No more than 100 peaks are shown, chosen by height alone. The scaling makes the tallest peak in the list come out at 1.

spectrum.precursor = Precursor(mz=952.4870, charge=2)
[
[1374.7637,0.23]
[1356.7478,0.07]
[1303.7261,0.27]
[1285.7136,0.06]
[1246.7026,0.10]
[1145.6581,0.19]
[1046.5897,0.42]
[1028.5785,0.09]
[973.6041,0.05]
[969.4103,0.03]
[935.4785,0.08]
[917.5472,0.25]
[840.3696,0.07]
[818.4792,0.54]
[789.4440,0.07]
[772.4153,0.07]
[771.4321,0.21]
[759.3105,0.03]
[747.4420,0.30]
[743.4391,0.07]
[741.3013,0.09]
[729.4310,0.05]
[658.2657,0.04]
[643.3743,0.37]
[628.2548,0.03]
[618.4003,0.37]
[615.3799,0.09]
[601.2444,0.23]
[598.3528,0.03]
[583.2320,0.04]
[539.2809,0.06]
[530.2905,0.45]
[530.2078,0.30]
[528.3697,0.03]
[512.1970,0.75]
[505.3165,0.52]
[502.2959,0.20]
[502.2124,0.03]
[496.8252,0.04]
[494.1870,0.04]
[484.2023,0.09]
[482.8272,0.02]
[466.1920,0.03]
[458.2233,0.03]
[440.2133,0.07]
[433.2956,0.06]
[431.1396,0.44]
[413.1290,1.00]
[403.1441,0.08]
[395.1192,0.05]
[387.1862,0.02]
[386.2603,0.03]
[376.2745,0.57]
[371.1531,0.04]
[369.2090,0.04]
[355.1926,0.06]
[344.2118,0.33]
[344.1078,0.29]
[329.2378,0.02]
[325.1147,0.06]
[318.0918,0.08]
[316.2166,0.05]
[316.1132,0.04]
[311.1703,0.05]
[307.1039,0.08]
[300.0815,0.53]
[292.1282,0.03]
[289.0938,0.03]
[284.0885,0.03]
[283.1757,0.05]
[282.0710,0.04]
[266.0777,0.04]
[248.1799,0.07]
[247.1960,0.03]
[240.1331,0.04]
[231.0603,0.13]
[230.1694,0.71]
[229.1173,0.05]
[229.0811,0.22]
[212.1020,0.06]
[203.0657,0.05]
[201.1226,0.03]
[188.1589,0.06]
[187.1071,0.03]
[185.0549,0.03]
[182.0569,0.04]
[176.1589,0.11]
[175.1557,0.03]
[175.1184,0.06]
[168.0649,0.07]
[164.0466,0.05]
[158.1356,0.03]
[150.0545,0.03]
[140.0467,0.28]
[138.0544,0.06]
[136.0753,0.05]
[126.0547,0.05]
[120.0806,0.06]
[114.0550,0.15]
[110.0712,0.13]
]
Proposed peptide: (+42.01)-ADDSVAGTVEVAEIEK(+229.16) (near certain)
Modified residues: acetylation on the N-terminus and a TMT 6/10/11-plex tag on K16 | Theoretical neutral mass: 1902.9625 Da | Backbone bonds with an ion: 15 of 15 | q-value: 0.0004 | From protein: Mitochondrial carnitine/acylcarnitine carrier protein (NEMVEDRAFT_v1g242628, A7S3K4) | Location: 2-17 | Organism: Nematostella vectensis | Neutral mass: 1902.959 Da | Order not fixed by the main ion series: none
Fragment annotation:
376.27  y1
505.32  y2
618.40  y3
747.44  y4
818.48  y5
917.55  y6
1046.59  y7
1145.66  y8
1246.70  y9
1303.73  y10
1374.76  y11
114.06  b1
229.08  b2
344.11  b3
431.14  b4
530.21  b5
601.24  b6
658.27  b7
759.31  b8
729.43  y4-H2O
1028.58  y7-H2O
1285.71  y10-H2O
1356.75  y11-H2O
772.42  y13-NH3^2
413.13  b4-H2O
512.20  b5-H2O
583.23  b6-H2O
741.30  b8-H2O
840.37  b9-H2O
969.41  b10-H2O
316.11  a3
403.14  a4
502.21  a5
185.05  internal DS-H2O
187.11  internal SV
201.12  internal TV
203.07  internal DS
229.12  internal VE
231.06  internal DD
300.08  internal DDS-H2O
318.09  internal DDS
387.19  internal GTVE
230.17  tag ion

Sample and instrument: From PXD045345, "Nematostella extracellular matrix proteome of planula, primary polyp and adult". Organism: Nematostella vectensis. Conditions of this sample: material: decellularized mesoglea (extracellular matrix). The proteins underwent trypsin digestion. The peptides were measured on Q Exactive.